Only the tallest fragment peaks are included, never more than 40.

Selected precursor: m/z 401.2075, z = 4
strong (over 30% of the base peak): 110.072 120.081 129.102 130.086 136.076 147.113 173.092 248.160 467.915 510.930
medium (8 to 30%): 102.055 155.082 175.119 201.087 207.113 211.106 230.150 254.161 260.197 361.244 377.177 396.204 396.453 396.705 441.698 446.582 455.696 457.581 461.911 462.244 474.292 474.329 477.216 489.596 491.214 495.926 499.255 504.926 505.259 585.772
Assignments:
102.055,imm(E)
110.072,imm(H)
120.081,imm(F)
129.102,y1-H2O
130.086,y1-NH3
147.113,y1
173.092,a2
201.087,b2
230.150,y2-H2O
248.160,y2
254.161,int. RP
361.244,y3
396.705,prec-H2O 4+
467.915,y11 3+
474.329,y4
491.214,b8 2+
510.930,y12 3+
Interpretation: AERPEM[+15.9949]NHFLLTK (0.99)
Modified residues: oxidation on M6
Molecular formula: C70H112N20O21S
Theoretical neutral mass: 1600.8032 Da
Error: -1.4 ppm
Explained intensity: 67%
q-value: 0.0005
Protein: Uncharacterized protein YydC (yydC, Q45599)
Location: 47-59
Protein's organism: Bacillus subtilis
Precursor neutral mass: 1600.801 Da
Stretches of unproven order: R3-H8

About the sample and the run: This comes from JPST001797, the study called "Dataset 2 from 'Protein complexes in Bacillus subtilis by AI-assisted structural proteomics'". The sample under study is from Bacillus subtilis subsp. subtilis str. 168. Whole-cell crosslinking mass spectrometry maps protein-protein interactions in Bacillus subtilis. Cells were crosslinked in suspension with the cleavable crosslinker DSSO, lysed, and this dataset covers the cell debris (insoluble) proteome, digested, enriched and fractionated by strong cation exchange and peptide size exclusion chromatography. Interactions were used to validate AlphaFold-Multimer structural models. The sample: strain: 168; material: cell debris (insoluble fraction); treatment: in-cell crosslinking with DSSO; fraction: SCX 14. The digestion used trypsin. These spectra were measured on Q Exactive HF.